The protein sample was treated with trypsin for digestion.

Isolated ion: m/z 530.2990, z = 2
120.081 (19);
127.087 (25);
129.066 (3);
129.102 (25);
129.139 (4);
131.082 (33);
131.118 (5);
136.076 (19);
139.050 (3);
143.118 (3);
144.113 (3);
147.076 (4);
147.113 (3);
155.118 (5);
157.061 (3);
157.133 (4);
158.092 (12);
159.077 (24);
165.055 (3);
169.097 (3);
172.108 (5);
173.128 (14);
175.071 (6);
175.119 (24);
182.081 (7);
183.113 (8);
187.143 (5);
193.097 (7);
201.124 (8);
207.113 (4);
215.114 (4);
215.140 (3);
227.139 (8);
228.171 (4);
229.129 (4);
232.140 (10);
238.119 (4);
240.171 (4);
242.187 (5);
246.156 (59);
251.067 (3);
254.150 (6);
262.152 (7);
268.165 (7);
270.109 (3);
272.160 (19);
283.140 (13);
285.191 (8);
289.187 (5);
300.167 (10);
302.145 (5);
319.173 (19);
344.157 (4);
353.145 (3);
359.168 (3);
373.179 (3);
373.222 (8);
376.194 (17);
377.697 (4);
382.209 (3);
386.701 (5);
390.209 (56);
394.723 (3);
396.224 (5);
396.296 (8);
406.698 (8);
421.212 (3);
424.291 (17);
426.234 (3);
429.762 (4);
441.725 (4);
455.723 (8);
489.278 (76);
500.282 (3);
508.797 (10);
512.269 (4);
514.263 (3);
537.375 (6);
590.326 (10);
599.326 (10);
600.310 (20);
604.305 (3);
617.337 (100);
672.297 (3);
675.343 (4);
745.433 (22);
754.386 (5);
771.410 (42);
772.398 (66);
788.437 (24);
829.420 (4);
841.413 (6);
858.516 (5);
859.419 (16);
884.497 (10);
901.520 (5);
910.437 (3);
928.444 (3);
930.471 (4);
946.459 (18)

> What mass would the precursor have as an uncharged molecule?
The expression (m/z − 1.00728) × 2 evaluates to 1058.583 Da.

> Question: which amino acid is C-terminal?
R = arginine.

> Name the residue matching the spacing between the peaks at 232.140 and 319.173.
Gap: 87.033 | Match: serine (S) | Residue mass: 87.032

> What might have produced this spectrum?
SAIK(carb)QVASGR
Est. probability: 0.90

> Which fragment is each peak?
131.08 -> a2, 158.09 -> y1-NH3, 159.08 -> b2, 175.12 -> y1, 215.11 -> y2-NH3, 232.14 -> y2, 254.15 -> b3-H2O, 272.16 -> b3, 285.19 -> internal-IK(carb), 300.17 -> y6-H2O++, 302.15 -> y3-NH3, 319.17 -> y3, 373.18 -> y4-NH3, 390.21 -> y4, 394.72 -> y7++, 426.23 -> b4-NH3, 489.28 -> y5, 599.33 -> y6-H2O, 600.31 -> y6-NH3, 617.34 -> y6, 771.41 -> y7-NH3, 788.44 -> y7, 884.50 -> y8-NH3, 901.52 -> y8